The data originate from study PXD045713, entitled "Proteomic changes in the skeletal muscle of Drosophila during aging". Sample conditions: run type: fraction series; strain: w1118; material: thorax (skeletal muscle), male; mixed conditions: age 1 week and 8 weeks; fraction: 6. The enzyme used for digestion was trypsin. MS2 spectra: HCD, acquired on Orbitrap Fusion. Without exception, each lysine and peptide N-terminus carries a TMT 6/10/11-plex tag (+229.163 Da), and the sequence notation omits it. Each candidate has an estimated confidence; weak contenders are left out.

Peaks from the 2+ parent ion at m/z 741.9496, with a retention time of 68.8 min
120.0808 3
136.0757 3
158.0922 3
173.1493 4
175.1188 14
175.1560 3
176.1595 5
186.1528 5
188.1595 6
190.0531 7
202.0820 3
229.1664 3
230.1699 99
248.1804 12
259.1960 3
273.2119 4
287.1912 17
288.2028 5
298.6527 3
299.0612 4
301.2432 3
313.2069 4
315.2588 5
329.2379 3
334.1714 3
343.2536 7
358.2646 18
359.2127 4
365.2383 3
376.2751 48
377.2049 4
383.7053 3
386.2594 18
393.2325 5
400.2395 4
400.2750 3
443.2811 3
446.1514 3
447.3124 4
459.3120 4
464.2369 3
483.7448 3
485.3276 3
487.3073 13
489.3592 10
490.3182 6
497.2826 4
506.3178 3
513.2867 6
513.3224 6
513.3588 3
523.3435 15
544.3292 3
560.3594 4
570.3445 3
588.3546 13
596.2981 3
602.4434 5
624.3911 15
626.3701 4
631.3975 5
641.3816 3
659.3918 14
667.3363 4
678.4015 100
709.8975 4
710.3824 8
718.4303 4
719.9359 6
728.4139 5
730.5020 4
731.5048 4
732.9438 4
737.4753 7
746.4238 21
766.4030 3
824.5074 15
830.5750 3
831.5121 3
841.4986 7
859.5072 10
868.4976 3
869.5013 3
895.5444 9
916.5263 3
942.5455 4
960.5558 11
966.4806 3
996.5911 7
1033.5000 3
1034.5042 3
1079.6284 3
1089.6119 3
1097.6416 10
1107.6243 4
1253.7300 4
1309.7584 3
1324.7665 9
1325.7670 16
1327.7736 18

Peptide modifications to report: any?
None to report.

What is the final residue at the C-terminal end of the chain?
Residue: lysine (K).

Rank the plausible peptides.
GVTTASLTFK, near certain, 99%

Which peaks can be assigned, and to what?
y(1) +K at 376.28, y(2) +F at 523.34, y(3) +T at 624.39, y(4) +L at 737.48, y(5) +S at 824.51, y(6) +A at 895.54, y(7) +T at 996.59, y(8) +T at 1097.64, b(1) +G at 287.19, b(2) +V at 386.26, b(3) +T at 487.31, b(4) +T at 588.35, b(5) +A at 659.39, b(6) +S at 746.42, b(7) +L at 859.51, b(8) +T at 960.56, b(9) +F at 1107.62, y(2)-NH3 at 506.32, y(8)-H2O at 1079.63, b(4)-H2O at 570.34, b(5)-H2O at 641.38, b(6)-H2O at 728.41, b(7)-H2O at 841.50, b(8)-H2O at 942.55, b(9)-H2O at 1089.61, a(1) at 259.20, a(2) at 358.26, a(3) at 459.31, a(4) at 560.36, a(5) at 631.40, a(6) at 718.43, a(7) at 831.51, prec-H2O 2+ at 732.94, immonium F at 120.08, whole tag at 230.17

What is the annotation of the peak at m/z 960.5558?
The m/z 960.5558 peak is b(8), meaning the first 8 residues (GVTTASLT), charge 1+.